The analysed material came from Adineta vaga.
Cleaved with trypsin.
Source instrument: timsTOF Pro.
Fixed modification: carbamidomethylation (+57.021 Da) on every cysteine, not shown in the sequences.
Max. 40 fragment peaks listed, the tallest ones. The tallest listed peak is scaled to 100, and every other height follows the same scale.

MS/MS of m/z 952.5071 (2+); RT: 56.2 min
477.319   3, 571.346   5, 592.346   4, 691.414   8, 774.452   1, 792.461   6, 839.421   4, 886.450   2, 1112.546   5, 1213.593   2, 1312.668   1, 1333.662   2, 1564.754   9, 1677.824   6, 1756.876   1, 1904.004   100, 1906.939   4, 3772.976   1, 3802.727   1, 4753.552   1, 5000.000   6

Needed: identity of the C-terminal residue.
Lysine [K].

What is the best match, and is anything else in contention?
#1 LIIHDVTPEDEAPVDIK, confident

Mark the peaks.
571.35: y5; 886.45: y8; 1112.55: y10; 1213.59: y11; 1312.67: y12; 1564.75: y14; 1677.82: y15; 839.42: y15 2+; 477.32: b4; 592.35: b5; 691.41: b6; 792.46: b7; 1333.66: b12; 774.45: b7-H2O; 1904.00: precursor

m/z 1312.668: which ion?
At m/z 1312.668: y12, corresponding to the last 12 residues (VTPEDEAPVDIK), charge 1+.

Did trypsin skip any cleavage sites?
No, none.

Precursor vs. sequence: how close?
The calculated m/z equals 952.5042; accordingly, the error equals +3.0 ppm.